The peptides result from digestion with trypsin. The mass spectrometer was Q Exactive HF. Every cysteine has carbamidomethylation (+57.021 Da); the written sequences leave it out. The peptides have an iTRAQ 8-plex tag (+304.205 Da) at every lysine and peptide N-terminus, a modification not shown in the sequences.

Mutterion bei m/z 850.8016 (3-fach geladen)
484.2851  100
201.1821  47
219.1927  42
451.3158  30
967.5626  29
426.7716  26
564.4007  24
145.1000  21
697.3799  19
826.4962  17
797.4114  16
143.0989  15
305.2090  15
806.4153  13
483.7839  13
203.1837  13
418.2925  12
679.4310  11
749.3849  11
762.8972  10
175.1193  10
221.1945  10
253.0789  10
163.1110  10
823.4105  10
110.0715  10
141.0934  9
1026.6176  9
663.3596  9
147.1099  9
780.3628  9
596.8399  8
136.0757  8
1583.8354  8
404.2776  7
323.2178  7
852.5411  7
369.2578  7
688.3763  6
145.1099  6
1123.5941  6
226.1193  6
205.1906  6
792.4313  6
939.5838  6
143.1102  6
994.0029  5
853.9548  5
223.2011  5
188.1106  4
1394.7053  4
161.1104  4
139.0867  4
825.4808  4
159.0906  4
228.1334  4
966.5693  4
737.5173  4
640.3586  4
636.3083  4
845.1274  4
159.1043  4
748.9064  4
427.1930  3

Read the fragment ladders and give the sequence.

Precursor: m/z 850.8016; charge: 3+; neutral mass: 2549.383 Da.

y series read C-terminus first; origin at water plus a proton (19.018):
y1 451.3158: +432.2980 = K(+304.21)
y2 564.4007: +113.0849 = L/I
y3 679.4310: +115.0303 = D
y4 826.4962: +147.0652 = F
y5 939.5838: +113.0876 = L/I
y6 1026.6176: +87.0338 = S
y(n) 1583.8354: +557.2178 = a gap, left open
Last y -> MH+ (whole peptide): 966.55 = a gap, left open

Reading from the N-terminal end, the b series starts at a proton (1.007):
b1 737.5173: +736.5100 = K(+304.21) with the terminal +304.21
b2 852.5411: +115.0238 = D
b3 967.5626: +115.0215 = D

Together the steps give KDD[557.2178]SLFDLK, with each open stretch written as its mass. L = Leu or Ile.

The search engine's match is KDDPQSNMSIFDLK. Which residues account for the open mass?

The gap of 557.2178 is PQSNM, calculated 557.227.
The whole peptide comes to 2549.393 Da, against 2549.383 measured.

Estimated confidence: 99%
Assigned peaks: int(PQ) 226.1193; b1++ 369.2578; b2++ 426.7716; int(PQSN) 427.1930; y1 451.3158; b3++ 484.2851; y2 564.4007; b5++ 596.8399; b6++ 640.3586; y3 679.4310; b7-H2O++ 688.3763; b7++ 697.3799; b1 737.5173; b8++ 762.8972; y11++ 792.4313; b9-H2O++ 797.4114; b9++ 806.4153; y4 826.4962; precursor-NH3+++ 845.1274; b2 852.5411; b10-H2O++ 853.9548; y5 939.5838; b3 967.5626; b12++ 994.0029; y6 1026.6176; y11 1583.8354